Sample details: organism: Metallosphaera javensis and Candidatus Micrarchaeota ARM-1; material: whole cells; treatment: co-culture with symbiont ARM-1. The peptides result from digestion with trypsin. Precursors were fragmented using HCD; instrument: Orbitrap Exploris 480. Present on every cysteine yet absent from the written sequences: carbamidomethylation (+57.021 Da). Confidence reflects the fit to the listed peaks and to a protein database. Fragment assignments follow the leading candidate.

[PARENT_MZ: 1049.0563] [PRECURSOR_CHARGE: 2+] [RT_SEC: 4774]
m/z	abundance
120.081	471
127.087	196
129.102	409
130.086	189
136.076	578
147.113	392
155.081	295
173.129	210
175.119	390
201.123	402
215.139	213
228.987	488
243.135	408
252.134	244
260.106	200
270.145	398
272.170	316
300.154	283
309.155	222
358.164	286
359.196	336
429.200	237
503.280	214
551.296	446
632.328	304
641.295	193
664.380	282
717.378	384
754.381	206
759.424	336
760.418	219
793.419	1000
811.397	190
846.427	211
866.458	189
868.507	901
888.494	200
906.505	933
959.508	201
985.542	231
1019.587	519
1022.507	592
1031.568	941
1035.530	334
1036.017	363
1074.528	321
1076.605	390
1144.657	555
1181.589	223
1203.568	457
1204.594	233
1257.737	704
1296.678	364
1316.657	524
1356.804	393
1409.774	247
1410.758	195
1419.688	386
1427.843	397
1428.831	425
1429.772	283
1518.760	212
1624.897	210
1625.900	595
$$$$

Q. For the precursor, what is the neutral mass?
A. Multiplying (m/z − 1.00728) by 2 gives a neutral mass of 2096.098 Da.

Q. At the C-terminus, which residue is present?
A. The residue is arginine (R).

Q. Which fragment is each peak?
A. y(1) at 175.119, y(2) at 272.170, y(7) at 868.507, y(8) at 1031.568, y(9) at 1144.657, y(10) at 1257.737, y(11) at 1356.804, y(12) at 1427.843, imm(F) at 120.081, imm(Y) at 136.076

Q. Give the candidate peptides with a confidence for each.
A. EFETYAVLLYPISWIPR [99%]

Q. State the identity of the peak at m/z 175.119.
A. m/z 175.119 is assigned as y(1), that is, the last residue (R), charge 1+.

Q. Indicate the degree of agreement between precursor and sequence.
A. That is an error of -0.1 ppm, since the calculated m/z is 1049.0564.

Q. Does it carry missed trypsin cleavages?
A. No missed sites.